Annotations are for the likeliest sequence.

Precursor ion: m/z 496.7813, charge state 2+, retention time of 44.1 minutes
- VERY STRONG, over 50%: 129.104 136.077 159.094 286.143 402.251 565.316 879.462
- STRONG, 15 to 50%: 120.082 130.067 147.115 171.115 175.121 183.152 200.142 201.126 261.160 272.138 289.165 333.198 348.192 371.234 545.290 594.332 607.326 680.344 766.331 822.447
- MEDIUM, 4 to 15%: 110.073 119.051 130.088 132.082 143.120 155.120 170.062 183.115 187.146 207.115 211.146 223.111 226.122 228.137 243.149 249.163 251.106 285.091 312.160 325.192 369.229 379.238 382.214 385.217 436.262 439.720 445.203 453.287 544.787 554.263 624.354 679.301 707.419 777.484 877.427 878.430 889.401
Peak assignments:
ion	m/z
y1 +K	147.12
y2 +N	261.16
y3 +S	348.19
y5 +VF	594.33
y6 +I	707.42
y7 +D	822.45
y8 +G	879.46
b2 +LG	171.12
b3 +D	286.14
y1-H2O	129.10
y1-NH3	130.09
a2	143.12
imm F	120.08
ID: LGDIVFSNK - 0.99
Mods: none | Mass error: +14.3 ppm | Bond coverage: 7 of 8 | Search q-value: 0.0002 | Neutral mass: 991.548 Da
Probable second peptide in the scan: KNPIGNWDYINR, charge 3, m/z 497.26; its peaks: y1 175.12, b2 243.15, y2 289.17, y3 402.25, b4 453.29, y4 565.32, b6 624.35, y5 680.34

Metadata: The sample: material: bacterial cells; medium: meat simulation medium; time: exponential growth phase. Digestion: trypsin. Instrument = Q Exactive HF-X; fragmentation = HCD.